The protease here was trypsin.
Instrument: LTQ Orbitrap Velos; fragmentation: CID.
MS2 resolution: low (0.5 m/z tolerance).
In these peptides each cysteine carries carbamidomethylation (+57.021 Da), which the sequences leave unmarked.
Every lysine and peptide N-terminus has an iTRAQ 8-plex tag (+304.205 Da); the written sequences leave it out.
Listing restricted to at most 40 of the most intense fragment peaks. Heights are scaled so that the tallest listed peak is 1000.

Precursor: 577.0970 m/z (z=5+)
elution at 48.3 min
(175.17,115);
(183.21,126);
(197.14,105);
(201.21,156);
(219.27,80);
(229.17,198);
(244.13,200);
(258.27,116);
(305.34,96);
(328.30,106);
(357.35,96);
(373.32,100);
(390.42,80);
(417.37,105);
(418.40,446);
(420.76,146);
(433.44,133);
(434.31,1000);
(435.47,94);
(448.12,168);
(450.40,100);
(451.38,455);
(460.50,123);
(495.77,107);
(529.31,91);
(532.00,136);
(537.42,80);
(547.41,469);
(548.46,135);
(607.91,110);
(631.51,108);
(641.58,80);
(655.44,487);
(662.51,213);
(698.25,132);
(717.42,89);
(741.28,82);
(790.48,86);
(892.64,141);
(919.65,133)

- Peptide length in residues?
  The peptide is 22 residues long.

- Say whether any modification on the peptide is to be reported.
  The answer is no.

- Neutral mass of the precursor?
  With 1.00728 as the proton mass, (m/z − 1.00728) × 5 = 2880.449 Da.

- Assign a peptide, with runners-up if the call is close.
  EIDQEAAVEVSQLRDPQHDLER (99%)

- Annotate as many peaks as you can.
  y1 at 175.17, y6-H2O^2 at 390.42, y3 at 417.37, b1 at 434.31, b1+i at 435.47, b2-H2O at 529.31, b2 at 547.41, b2+i at 548.46, y15^3 at 607.91, y17^3 at 655.44, b3 at 662.51, y18^3 at 698.25, b4 at 790.48, b5 at 919.65

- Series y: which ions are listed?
  y1, y3, y15, y17 and y18.

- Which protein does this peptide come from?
  Cytochrome b-c1 complex subunit Rieske, mitochondrial (Uqcrfs1, P20788, Rattus norvegicus), residues 183 to 204.

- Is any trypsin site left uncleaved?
  The number of missed sites is 1: after R14.

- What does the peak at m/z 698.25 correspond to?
  At m/z 698.25: y18^3, corresponding to the last 18 residues (EAAVEVSQLRDPQHDLER), charge 3+.